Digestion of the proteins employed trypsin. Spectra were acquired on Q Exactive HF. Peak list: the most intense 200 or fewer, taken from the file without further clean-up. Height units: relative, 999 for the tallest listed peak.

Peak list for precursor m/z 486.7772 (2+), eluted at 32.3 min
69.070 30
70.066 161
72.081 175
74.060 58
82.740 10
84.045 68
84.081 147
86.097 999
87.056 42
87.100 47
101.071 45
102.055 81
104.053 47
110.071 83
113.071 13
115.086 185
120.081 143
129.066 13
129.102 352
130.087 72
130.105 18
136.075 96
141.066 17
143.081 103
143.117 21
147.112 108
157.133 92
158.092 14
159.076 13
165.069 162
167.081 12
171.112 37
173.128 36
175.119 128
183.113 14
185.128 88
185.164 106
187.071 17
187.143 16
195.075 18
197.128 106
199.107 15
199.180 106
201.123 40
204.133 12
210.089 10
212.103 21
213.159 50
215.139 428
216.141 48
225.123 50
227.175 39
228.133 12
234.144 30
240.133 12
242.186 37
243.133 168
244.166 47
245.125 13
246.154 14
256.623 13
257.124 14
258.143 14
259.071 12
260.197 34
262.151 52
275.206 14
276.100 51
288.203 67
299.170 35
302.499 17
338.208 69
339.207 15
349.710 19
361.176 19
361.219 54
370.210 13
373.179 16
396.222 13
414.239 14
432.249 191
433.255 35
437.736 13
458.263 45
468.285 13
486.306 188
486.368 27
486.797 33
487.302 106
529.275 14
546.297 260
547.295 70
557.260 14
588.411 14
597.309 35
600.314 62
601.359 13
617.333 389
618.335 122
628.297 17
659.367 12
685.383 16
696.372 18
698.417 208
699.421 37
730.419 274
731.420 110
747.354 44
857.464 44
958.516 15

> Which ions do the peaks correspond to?
175.12 -> y1 +R | 262.15 -> y2 +S | 361.22 -> y3 +V | 432.25 -> y4 +A | 546.30 -> y5 +N | 617.33 -> y6 +A | 730.42 -> y7 +I | 243.13 -> b2 +EI | 158.09 -> y1-NH3 | 245.13 -> y2-NH3 | 414.24 -> y4-H2O | 529.28 -> y5-NH3 | 600.31 -> y6-NH3 | 225.12 -> b2-H2O | 338.21 -> b3-H2O | 102.06 -> a1 | 215.14 -> a2 | 143.12 -> int AV-CO | 157.13 -> int IA-CO | 171.11 -> int AV | 185.13 -> int IA | 199.18 -> int II-CO | 227.18 -> int II | 240.13 -> int AVS-H2O | 257.12 -> int ANA | 258.14 -> int AVS | 299.17 -> int IAN | 370.21 -> int IANA | 72.08 -> V immonium | 84.05 -> E-H2O immonium | 86.10 -> L/I immonium | 87.06 -> N immonium | 87.10 -> L/I immonium 13C | 216.14 -> a2 13C | 433.26 -> y4 13C | 618.34 -> y6 13C | 731.42 -> y7 13C

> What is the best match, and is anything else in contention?
EIIANAVSR, 99%

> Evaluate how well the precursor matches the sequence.
From the calculated m/z, 486.7773, an error of -0.2 ppm follows.